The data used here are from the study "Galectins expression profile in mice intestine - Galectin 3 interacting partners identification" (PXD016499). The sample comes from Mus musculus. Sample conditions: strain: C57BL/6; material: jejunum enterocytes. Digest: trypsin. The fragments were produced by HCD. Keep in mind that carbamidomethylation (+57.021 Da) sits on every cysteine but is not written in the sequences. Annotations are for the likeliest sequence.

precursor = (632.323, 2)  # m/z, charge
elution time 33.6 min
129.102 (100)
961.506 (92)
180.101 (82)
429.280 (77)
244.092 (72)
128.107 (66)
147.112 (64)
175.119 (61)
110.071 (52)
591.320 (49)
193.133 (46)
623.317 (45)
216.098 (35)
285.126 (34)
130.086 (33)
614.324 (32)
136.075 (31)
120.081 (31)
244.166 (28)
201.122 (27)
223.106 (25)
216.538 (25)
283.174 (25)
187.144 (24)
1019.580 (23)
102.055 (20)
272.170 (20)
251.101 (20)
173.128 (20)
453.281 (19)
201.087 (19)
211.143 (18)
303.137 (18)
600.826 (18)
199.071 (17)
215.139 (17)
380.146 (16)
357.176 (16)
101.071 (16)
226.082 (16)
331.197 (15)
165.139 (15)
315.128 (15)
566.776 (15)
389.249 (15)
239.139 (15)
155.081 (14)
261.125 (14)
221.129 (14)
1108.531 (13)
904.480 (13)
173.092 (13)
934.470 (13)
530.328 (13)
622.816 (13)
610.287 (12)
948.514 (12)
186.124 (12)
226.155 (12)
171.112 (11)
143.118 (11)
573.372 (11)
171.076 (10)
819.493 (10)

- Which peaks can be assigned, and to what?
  [(147.112, "y1 +K"), (429.280, "y4 +PGK"), (530.328, "y5 +T"), (904.480, "y8 +PNY"), (961.506, "y9 +G"), (303.137, "b2 +(+42.01)-IM(+15.99)"), (129.102, "y1-H2O"), (130.086, "y1-NH3"), (239.139, "b2-CH4SO"), (285.126, "b2-H2O"), (128.107, "a1"), (623.317, "p-H2O++"), (283.174, "PGK internal"), (136.075, "imm(Y)")]

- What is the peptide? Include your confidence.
  (+42.01)-IM(+15.99)GPNYTPGKK
ID confidence: high
Alternatives: none

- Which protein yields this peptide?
  Elongation factor 2 (Eef2, P58252), residues 429 to 439.

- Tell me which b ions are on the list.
  b2.

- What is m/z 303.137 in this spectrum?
  Assignment for m/z 303.137: b2, i.e. the first 2 residues (IM), charge 1+.